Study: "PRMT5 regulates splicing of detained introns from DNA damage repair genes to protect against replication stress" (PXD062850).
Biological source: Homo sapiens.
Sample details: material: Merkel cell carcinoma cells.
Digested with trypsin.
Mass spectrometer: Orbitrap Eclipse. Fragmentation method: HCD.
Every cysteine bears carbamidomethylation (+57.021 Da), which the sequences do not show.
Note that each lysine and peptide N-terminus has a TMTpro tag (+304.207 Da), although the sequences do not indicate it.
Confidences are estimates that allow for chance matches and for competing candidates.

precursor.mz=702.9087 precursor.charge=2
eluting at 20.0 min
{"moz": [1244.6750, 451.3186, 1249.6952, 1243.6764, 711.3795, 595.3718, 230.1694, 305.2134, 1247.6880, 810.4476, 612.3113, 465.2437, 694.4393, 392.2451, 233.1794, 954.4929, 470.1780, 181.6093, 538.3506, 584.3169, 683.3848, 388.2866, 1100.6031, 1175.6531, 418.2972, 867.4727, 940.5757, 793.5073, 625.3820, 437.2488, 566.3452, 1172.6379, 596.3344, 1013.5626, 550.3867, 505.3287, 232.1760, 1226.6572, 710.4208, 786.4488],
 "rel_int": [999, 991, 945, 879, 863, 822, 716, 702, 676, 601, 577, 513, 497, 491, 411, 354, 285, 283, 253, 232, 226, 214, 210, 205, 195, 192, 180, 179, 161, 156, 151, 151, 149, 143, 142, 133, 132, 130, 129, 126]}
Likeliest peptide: CFVVGSK
Chance of being right: 0.99
Modifications: only the fixed ones | Theoretical neutral mass: 1403.8092 Da | Backbone bonds with an ion: 6 of 6 | Precursor neutral mass: 1403.803 Da
Matched peaks:
451.3186 y1+
538.3506 y2+
595.3718 y3+
694.4393 y4+
793.5073 y5+
940.5757 y6+
465.2437 b1+
612.3113 b2+
711.3795 b3+
810.4476 b4+
867.4727 b5+
954.4929 b6+
437.2488 a1+
584.3169 a2+
683.3848 a3+
305.2134 tag ion